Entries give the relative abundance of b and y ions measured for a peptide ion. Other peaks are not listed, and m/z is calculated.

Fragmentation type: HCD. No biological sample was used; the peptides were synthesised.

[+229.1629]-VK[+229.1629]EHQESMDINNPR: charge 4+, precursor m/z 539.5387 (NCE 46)
[
x=175.119; rel=45; annotation=y1
x=272.172; rel=31; annotation=y2
x=318.204; rel=11; annotation=b4(3+)
x=329.239; rel=14; annotation=b1
x=343.752; rel=17; annotation=b2(2+)
x=360.890; rel=13; annotation=b5(3+)
x=386.215; rel=10; annotation=y3
x=403.905; rel=4; annotation=b6(3+)
x=408.273; rel=100; annotation=b3(2+)
x=476.803; rel=72; annotation=b4(2+)
x=500.258; rel=31; annotation=y4
x=540.832; rel=12; annotation=b5(2+)
x=605.353; rel=8; annotation=b6(2+)
x=613.342; rel=31; annotation=y5
x=648.869; rel=3; annotation=b7(2+)
x=728.369; rel=20; annotation=y6
x=771.903; rel=3; annotation=b9(2+)
x=815.539; rel=6; annotation=b3
x=859.409; rel=9; annotation=y7
x=946.441; rel=9; annotation=y8
x=1075.484; rel=3; annotation=y9
]

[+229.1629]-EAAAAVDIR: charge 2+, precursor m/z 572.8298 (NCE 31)
[
x=175.119; rel=7; annotation=y1
x=288.203; rel=100; annotation=y2
x=359.213; rel=4; annotation=b1
x=430.250; rel=4; annotation=b2
x=501.287; rel=5; annotation=b3
x=572.324; rel=20; annotation=b4
x=573.336; rel=67; annotation=y5
x=643.361; rel=8; annotation=b5
x=644.373; rel=1; annotation=y6
x=715.410; rel=1; annotation=y7
x=742.430; rel=4; annotation=b6
x=786.447; rel=3; annotation=y8
x=857.457; rel=74; annotation=b7
x=970.541; rel=2; annotation=b8
]

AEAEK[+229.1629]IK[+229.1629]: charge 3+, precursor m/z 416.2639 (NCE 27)
[
x=201.087; rel=26; annotation=b2
x=272.124; rel=5; annotation=b3
x=376.276; rel=26; annotation=y1
x=379.716; rel=2; annotation=b5(2+)
x=423.812; rel=26; annotation=y3(2+)
x=488.334; rel=22; annotation=y4(2+)
x=489.360; rel=16; annotation=y2
x=523.852; rel=100; annotation=y5(2+)
x=588.374; rel=7; annotation=y6(2+)
x=758.425; rel=1; annotation=b5
]

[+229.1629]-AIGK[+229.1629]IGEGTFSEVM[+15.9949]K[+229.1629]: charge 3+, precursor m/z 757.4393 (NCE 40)
[
x=301.207; rel=100; annotation=b1
x=311.693; rel=2; annotation=y3(2+)
x=376.276; rel=83; annotation=y1
x=414.291; rel=59; annotation=b2
x=414.789; rel=45; annotation=b4(2+)
x=471.331; rel=34; annotation=b5(2+)
x=499.842; rel=22; annotation=b6(2+)
x=523.311; rel=10; annotation=y2
x=564.363; rel=62; annotation=b7(2+)
x=592.874; rel=32; annotation=b8(2+)
x=622.380; rel=7; annotation=y3
x=643.398; rel=56; annotation=b9(2+)
x=716.932; rel=44; annotation=b10(2+)
x=760.448; rel=55; annotation=b11(2+)
x=824.969; rel=99; annotation=b12(2+)
x=828.571; rel=26; annotation=b4
x=838.454; rel=6; annotation=y5
x=874.503; rel=23; annotation=b13(2+)
x=941.655; rel=17; annotation=b5
x=985.555; rel=5; annotation=y14(2+)
x=998.676; rel=7; annotation=b6
x=1127.719; rel=14; annotation=b7
x=1143.592; rel=4; annotation=y8
x=1184.740; rel=6; annotation=b8
x=1285.788; rel=5; annotation=b9
x=1432.856; rel=4; annotation=b10
x=1519.888; rel=4; annotation=b11
x=1648.931; rel=7; annotation=b12
x=1748.000; rel=3; annotation=b13
]